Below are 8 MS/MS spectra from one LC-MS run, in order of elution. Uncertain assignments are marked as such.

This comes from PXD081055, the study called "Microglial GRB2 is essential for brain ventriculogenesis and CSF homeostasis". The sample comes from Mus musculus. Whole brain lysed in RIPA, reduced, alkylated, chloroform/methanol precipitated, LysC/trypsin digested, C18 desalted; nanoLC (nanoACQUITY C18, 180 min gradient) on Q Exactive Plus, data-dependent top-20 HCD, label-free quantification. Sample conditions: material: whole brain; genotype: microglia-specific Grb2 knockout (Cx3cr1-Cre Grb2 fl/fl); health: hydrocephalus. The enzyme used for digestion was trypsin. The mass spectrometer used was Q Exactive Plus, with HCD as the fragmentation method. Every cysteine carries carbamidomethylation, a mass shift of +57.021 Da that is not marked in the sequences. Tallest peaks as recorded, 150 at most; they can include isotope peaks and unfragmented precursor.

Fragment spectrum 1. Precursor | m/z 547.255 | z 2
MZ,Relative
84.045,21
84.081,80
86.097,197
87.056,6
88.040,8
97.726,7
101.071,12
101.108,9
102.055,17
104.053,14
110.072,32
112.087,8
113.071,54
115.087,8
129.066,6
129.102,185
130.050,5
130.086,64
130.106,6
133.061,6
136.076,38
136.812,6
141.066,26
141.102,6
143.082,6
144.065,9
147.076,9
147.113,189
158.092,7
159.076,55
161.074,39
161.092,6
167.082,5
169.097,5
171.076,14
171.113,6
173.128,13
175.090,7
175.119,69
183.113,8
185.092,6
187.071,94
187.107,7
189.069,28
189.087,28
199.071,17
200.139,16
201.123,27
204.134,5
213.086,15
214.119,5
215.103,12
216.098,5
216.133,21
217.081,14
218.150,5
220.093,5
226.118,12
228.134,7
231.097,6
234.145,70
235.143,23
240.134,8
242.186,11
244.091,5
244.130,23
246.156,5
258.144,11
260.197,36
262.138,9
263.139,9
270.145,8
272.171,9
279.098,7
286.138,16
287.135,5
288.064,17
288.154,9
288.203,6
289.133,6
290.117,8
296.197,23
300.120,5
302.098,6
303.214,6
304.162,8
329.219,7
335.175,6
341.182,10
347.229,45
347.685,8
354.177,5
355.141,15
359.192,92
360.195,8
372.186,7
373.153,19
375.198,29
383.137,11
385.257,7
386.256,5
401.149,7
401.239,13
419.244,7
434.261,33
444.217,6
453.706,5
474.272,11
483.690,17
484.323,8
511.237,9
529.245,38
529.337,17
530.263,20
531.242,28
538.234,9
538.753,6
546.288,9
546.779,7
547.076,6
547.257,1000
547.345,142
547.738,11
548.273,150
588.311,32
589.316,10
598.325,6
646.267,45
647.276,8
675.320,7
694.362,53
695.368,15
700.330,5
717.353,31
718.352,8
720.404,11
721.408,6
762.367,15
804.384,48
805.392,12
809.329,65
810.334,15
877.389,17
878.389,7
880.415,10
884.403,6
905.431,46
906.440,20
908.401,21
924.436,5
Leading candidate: GMTSENVAER, 90%
Measured neutral mass: 1092.495 Da; Order taken from the database: G1-M2
Identified fragments: 84.045: immonium E-H2O; 87.056: immonium N; 102.055: immonium E; 104.053: immonium M; 112.087: immonium R-NH3; 158.092: y1-NH3; 161.074: a2; 175.119: y1; 189.069: b2; 287.135: y2-NH3; 290.117: b3; 304.162: y2; 375.198: y3; 444.217: y8-H2O++; 474.272: y4; 588.311: y5; 589.316: y5 isotope; 700.330: y6-NH3; 717.353: y6; 718.352: y6 isotope; 804.384: y7; 805.392: y7 isotope; 905.431: y8; 906.440: y8 isotope

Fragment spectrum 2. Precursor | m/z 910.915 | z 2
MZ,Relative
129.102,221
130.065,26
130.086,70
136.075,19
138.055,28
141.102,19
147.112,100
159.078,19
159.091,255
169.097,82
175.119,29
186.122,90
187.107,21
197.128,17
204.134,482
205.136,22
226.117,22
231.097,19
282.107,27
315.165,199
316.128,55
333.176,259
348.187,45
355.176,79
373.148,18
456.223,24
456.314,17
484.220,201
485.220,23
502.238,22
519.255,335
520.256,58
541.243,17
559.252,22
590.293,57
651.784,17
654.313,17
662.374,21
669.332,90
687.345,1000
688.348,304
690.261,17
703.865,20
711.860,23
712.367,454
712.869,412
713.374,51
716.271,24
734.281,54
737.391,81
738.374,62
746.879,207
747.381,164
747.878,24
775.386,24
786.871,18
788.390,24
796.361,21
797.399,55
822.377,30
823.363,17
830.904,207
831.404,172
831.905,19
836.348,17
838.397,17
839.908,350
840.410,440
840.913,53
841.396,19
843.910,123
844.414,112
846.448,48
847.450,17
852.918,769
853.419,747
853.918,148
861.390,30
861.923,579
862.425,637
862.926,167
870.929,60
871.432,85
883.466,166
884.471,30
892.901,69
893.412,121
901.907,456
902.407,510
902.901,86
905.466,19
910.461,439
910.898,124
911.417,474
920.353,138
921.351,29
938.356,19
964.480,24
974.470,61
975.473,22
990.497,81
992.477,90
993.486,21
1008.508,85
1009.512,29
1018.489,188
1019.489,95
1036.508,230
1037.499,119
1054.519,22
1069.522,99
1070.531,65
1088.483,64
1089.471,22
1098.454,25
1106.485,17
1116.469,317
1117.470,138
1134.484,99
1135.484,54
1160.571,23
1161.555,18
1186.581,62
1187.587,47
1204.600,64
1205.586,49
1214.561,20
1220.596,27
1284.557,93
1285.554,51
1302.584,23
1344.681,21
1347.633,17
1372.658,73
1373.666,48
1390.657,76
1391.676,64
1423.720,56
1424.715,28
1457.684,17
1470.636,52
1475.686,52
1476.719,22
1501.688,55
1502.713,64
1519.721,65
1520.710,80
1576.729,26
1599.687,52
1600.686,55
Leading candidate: ETS[Phospho]PTRGEPVPAWEGK, 99%
Measured neutral mass: 1819.815 Da; Order taken from the database: E1-T2, P4-R6, G7-E8, P9-V10
Identified fragments: 129.102: y1-H2O; 130.086: y1-NH3; 141.102: internal-PA-CO; 147.112: y1; 159.091: immonium W; 169.097: internal-PA; 186.122: y2-H2O; 187.107: y2-NH3; 197.128: internal-PV; 204.134: y2; 205.136: y2 isotope; 231.097: b2; 315.165: y3-H2O; 316.128: internal-WE; 333.176: y3; 355.176: internal-PAW; 373.148: internal-WEG; 484.220: internal-PAWE; 485.220: internal-PAWE isotope; 519.255: y4; 520.256: y4 isotope; 541.243: internal-PAWEG; 590.293: y5; 651.784: b12++; 654.313: b6-H3PO4; 669.332: y6-H2O; 687.345: y6; 688.348: y6 isotope; 712.367: y13++; 712.869: y13++ isotope; 713.374: y13++ 2nd isotope; 734.281: b6-H2O; 746.879: y14-H3PO4++; 747.381: y14-H3PO4++ isotope; 747.878: y14-H3PO4++ 2nd isotope; 786.871: y14-H2O++; 797.399: y15-H3PO4++; 861.923: prec-H3PO4++; 862.425: prec-H3PO4++ isotope; 862.926: prec-H3PO4++ 2nd isotope; 883.466: y8; 884.471: y8 isotope; 901.907: prec-H2O++; 902.407: prec-H2O++ isotope; 920.353: b8-H2O; 921.351: b8-H2O isotope; 938.356: b8; 1036.508: b10-H3PO4; 1069.522: y10; 1070.531: y10 isotope; 1106.485: a10; 1116.469: b10-H2O; 1117.470: b10-H2O isotope; 1134.484: b10; 1135.484: b10 isotope; 1204.600: b12-H3PO4; 1284.557: b12-H2O; 1285.554: b12-H2O isotope; 1302.584: b12; 1390.657: b13-H3PO4; 1423.720: y13; 1424.715: y13 isotope; 1470.636: b13-H2O; 1519.721: b14-H3PO4; 1576.729: b15-H3PO4; 1599.687: b14-H2O; 1600.686: b14-H2O isotope

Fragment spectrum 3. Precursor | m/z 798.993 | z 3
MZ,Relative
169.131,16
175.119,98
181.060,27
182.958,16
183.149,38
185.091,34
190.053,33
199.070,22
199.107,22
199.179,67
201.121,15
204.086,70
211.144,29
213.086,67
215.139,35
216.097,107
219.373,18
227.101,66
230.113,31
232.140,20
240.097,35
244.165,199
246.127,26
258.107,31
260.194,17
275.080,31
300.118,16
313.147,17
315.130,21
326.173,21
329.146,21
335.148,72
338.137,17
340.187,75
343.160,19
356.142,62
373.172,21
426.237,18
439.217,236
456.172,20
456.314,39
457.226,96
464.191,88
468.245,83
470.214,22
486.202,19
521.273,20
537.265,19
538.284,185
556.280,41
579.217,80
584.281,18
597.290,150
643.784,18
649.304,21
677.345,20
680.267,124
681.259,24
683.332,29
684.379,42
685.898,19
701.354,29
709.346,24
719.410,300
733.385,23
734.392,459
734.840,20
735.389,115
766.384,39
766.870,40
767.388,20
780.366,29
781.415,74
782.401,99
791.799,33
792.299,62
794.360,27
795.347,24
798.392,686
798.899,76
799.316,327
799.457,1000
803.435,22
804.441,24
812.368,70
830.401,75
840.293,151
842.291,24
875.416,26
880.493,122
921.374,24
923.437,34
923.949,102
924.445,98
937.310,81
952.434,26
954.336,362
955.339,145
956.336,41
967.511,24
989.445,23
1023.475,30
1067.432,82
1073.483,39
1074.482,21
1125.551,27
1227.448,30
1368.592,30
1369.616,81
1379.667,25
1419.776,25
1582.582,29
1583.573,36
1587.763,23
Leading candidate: SQPLEQEPEECINCTDECR at M+1, 99%
Measured neutral mass: 2393.957 Da (M+1 peak); Order taken from the database: S1-Q2, E5-Q6, P8-E10
Identified fragments: 175.119: y1; 199.070: b2-NH3; 216.097: b2; 313.147: b3; 335.148: y2; 340.187: internal-PLE; 356.142: internal-EPE; 426.237: b4; 464.191: y3; 468.245: internal-QPLE; 537.265: b5-H2O; 579.217: y4; 680.267: y5; 683.332: b6; 791.799: y12++; 792.299: y12++ isotope; 794.360: b7-H2O; 795.347: b7-NH3; 812.368: b7; 840.293: y6; 937.310: y7-NH3; 954.336: y7; 955.339: y7 isotope; 956.336: y7 2nd isotope; 1067.432: y8; 1227.448: y9; 1582.582: y12; 1583.573: y12 isotope

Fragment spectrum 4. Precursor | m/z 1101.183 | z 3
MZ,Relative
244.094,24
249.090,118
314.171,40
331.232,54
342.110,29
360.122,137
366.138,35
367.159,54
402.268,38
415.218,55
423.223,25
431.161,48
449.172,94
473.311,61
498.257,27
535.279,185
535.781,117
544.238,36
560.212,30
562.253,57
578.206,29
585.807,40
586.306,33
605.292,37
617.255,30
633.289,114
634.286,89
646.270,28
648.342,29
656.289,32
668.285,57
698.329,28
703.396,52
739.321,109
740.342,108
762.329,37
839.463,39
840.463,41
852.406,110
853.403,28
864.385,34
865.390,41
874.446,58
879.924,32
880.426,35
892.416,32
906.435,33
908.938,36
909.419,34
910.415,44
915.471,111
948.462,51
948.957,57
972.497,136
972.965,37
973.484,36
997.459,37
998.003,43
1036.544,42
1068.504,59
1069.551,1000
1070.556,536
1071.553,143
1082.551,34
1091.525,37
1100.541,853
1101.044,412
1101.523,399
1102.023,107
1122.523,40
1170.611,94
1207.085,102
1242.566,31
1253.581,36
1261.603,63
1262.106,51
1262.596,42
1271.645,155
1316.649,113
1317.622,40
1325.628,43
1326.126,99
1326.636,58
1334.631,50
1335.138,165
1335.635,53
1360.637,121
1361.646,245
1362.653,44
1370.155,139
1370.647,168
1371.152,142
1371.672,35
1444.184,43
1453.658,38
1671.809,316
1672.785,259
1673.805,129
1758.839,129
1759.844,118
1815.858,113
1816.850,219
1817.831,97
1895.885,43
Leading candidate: ALETM[Oxidation]AEQTTDVVHSPSTDTTPGPDTEAALAK at M+1, 90%
Measured neutral mass: 3300.527 Da (M+1 peak); Order taken from the database: A1-E3, Q8-V13, P16-D19, P24-D25, T26-E27, L30-K32
Identified fragments: 249.090: internal-TM[Oxidation]; 314.171: b3; 331.232: y3; 367.159: internal-PGPD; 402.268: y4; 415.218: b4; 449.172: internal-ETM[Oxidation]A; 473.311: y5; 498.257: b5-CH4SO; 535.279: y11++; 535.781: y11++ isotope; 544.238: b5-H2O; 562.253: b5; 585.807: y12++; 586.306: y12++ isotope; 605.292: a6; 633.289: b6; 703.396: y7; 762.329: b7; 879.924: y18++; 880.426: y18++ isotope; 915.471: y9; 948.462: y19++; 948.957: y19++ isotope; 972.497: y10; 1069.551: y11; 1070.556: y11 isotope; 1071.553: y11 2nd isotope; 1170.611: y12; 1261.603: y25-NH3++; 1262.106: y25-NH3++ isotope; 1271.645: y13; 1325.628: y26-H2O++; 1326.126: y26-NH3++; 1326.636: y26-NH3++ isotope; 1334.631: y26++; 1335.138: y26++ isotope; 1335.635: y26++ 2nd isotope; 1361.646: y27-NH3++; 1370.155: y27++; 1370.647: y27++ isotope; 1371.152: y27++ 2nd isotope; 1671.809: y17; 1758.839: y18; 1759.844: y18 isotope; 1895.885: y19

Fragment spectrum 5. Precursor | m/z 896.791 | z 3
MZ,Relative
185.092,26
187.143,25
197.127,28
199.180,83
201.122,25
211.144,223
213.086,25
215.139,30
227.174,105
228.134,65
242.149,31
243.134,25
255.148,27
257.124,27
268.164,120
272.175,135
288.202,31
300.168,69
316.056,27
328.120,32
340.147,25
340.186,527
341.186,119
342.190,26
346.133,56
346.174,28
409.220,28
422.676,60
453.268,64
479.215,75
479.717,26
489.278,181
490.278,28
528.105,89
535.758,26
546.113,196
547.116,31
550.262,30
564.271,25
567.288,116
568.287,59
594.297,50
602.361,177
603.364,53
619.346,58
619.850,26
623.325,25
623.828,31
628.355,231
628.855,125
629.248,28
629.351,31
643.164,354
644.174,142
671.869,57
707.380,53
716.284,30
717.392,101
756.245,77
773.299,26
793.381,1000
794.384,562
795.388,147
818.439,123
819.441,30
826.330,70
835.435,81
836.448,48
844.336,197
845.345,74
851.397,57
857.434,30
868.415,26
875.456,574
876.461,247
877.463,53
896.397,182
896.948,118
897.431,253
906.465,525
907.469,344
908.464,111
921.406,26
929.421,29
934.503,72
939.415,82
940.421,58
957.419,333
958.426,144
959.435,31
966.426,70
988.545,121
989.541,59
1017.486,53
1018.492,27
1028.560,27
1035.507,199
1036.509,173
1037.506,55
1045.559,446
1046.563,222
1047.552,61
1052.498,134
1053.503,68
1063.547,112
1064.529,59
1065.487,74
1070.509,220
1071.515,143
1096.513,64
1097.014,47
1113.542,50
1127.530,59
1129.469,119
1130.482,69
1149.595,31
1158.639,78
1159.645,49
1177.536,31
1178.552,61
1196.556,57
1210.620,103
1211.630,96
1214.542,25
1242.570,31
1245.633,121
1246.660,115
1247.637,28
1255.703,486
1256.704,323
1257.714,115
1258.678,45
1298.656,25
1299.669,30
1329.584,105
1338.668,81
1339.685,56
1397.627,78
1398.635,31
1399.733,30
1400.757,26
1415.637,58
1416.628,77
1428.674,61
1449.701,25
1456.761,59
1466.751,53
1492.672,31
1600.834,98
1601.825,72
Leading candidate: unidentified
Measured neutral mass: 2687.351 Da

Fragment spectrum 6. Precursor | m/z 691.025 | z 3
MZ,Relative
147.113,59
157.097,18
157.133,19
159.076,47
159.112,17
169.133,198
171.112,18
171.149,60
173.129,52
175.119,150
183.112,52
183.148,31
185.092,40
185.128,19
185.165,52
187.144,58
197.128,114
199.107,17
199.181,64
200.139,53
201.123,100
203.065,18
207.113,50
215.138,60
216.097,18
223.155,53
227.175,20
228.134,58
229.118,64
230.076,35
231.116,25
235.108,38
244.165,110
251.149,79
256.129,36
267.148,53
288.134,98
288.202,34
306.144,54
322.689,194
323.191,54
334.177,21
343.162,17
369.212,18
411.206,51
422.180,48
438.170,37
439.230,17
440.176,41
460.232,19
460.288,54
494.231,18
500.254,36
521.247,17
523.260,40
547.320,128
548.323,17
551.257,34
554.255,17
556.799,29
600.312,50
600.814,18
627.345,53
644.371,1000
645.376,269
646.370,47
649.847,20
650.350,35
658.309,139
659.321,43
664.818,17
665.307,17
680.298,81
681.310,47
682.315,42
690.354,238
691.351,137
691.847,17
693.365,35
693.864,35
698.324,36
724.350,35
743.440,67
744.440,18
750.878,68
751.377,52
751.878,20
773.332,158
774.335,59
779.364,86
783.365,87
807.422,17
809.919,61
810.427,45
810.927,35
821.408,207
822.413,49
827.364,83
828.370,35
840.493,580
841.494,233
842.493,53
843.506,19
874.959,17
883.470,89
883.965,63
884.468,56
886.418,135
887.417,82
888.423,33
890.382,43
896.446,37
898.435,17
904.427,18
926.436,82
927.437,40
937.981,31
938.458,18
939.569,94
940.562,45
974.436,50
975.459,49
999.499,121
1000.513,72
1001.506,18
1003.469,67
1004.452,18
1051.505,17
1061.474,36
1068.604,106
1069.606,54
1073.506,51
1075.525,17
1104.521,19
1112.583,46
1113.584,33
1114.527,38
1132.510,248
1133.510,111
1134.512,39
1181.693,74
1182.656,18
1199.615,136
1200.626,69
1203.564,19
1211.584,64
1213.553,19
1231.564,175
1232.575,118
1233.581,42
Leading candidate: ASFFGENHLEVPVPSALTR, 99%
Measured neutral mass: 2070.053 Da; Order taken from the database: A1-S2, F4-H8, A16-T18
Identified fragments: 157.097: internal-PS-CO; 157.133: internal-AL-CO; 159.076: b2; 169.133: internal-VP-CO; 175.119: y1; 185.092: internal-PS; 185.128: internal-AL; 187.144: internal-LT-CO; 197.128: internal-VP; 201.123: internal-EV-CO; 207.113: internal-SF-CO; 215.138: internal-LT; 223.155: internal-HL-CO; 229.118: internal-EV; 235.108: internal-SF; 251.149: internal-HL; 256.129: internal-PSA; 288.134: b3-H2O; 306.144: b3; 322.689: y6++; 323.191: y6++ isotope; 369.212: internal-PSAL; 438.170: internal-GENH; 460.288: y4; 547.320: y5; 548.323: y5 isotope; 627.345: y6-NH3; 644.371: y6; 645.376: y6 isotope; 664.818: b12++; 743.440: y7; 744.440: y7 isotope; 840.493: y8; 841.494: y8 isotope; 842.493: y8 2nd isotope; 874.959: y16-NH3++; 883.470: y16++; 883.965: y16++ isotope; 884.468: y16++ 2nd isotope; 890.382: b8; 939.569: y9; 1003.469: b9; 1068.604: y10; 1069.606: y10 isotope; 1132.510: b10; 1133.510: b10 isotope; 1134.512: b10 2nd isotope; 1181.693: y11; 1213.553: b11-H2O; 1231.564: b11; 1232.575: b11 isotope; 1233.581: b11 2nd isotope

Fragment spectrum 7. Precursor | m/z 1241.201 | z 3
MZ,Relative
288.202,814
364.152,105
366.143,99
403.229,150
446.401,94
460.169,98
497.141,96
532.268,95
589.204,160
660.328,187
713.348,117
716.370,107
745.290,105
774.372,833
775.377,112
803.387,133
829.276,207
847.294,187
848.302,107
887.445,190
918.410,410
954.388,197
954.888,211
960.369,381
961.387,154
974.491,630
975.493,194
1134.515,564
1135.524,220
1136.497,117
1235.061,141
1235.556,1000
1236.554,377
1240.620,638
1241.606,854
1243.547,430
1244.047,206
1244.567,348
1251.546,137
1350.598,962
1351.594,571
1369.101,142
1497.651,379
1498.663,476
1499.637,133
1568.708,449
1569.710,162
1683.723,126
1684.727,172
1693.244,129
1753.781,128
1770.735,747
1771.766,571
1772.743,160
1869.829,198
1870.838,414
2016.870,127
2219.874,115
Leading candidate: SQEDEEEISTSPGVSEFVSDAFDTCSLNQEDLR at M+1, 99%
Measured neutral mass: 3720.581 Da (M+1 peak); Order taken from the database: S1-D4, S9-S11, P12-E16, L32-R33
Identified fragments: 288.202: y2; 403.229: y3; 460.169: b4; 532.268: y4; 589.204: b5; 660.328: y5; 774.372: y6; 775.377: y6 isotope; 829.276: b7-H2O; 847.294: b7; 848.302: b7 isotope; 887.445: y7; 960.369: b8; 974.491: y8; 975.493: y8 isotope; 1134.515: y9; 1135.524: y9 isotope; 1235.061: y22-NH3++; 1235.556: y10; 1236.554: y10 isotope; 1243.547: y22++; 1244.047: y22++ isotope; 1350.598: y11; 1351.594: y11 isotope; 1497.651: y12; 1498.663: y12 isotope; 1568.708: y13; 1569.710: y13 isotope; 1683.723: y14; 1684.727: y14 isotope; 1770.735: y15; 1869.829: y16; 1870.838: y16 isotope; 2016.870: y17

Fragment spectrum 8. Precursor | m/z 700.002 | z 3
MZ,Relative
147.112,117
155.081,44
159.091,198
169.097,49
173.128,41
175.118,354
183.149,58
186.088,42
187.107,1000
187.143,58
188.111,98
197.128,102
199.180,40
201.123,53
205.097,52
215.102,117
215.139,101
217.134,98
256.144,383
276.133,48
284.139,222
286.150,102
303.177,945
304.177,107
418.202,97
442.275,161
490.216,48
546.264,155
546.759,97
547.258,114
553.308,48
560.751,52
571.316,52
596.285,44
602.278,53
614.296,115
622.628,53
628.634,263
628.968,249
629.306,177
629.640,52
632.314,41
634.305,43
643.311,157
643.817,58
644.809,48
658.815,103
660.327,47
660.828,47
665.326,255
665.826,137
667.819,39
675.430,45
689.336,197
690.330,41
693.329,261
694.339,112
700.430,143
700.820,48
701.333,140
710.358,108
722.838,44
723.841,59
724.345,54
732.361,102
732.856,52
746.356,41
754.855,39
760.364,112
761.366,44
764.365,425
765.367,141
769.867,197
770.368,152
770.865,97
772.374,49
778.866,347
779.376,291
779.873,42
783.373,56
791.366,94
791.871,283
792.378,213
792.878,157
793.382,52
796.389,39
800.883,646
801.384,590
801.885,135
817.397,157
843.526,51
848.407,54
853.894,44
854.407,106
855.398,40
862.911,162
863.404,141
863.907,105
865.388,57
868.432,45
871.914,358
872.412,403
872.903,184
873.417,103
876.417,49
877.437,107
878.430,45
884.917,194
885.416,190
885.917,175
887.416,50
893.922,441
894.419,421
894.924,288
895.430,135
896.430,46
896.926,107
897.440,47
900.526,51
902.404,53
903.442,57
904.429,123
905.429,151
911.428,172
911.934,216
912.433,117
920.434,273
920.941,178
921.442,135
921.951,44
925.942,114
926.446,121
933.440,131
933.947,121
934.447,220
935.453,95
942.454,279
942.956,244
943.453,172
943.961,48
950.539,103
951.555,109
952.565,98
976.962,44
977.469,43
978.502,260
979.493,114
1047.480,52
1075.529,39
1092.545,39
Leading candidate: DVPWGVDSLITLAFQDQR with a calcium ion in place of two protons (+37.947 Da); the site is not settled, 90%
Measured neutral mass: 2096.984 Da
Identified fragments: 159.091: immonium W; 173.128: internal-SL-CO; 175.118: y1; 187.107: a2; 187.143: internal-IT-CO; 188.111: a2 isotope; 197.128: internal-VP; 201.123: internal-SL; 215.102: b2; 215.139: internal-IT; 256.144: internal-PW-CO; 276.133: internal-FQ; 284.139: internal-PW; 286.150: y2-NH3; 303.177: y2; 304.177: y2 isotope; 418.202: y3; 546.264: y4; 596.285: y15+++; 628.634: y16+++; 628.968: y16+++ isotope; 629.306: y16+++ 2nd isotope; 629.640: y16+++ 3rd isotope; 693.329: y5; 694.339: y5 isotope; 722.838: y12++; 746.356: y6-H2O; 764.365: y6; 765.367: y6 isotope; 772.374: y13++; 791.871: y14-H2O++; 792.378: y14-H2O++ isotope; 792.878: y14-H2O++ 2nd isotope; 793.382: y14-H2O++ 3rd isotope; 800.883: y14++; 801.384: y14++ isotope; 801.885: y14++ 2nd isotope; 884.917: y15-H2O++; 885.416: y15-H2O++ isotope; 885.917: y15-H2O++ 2nd isotope; 893.922: y15++; 894.419: y15++ isotope; 894.924: y15++ 2nd isotope; 895.430: y15++ 3rd isotope; 933.440: y16-H2O++; 933.947: y16-H2O++ isotope; 934.447: y16-H2O++ 2nd isotope; 942.454: y16++; 942.956: y16++ isotope; 943.453: y16++ 2nd isotope; 943.961: y16++ 3rd isotope; 978.502: y8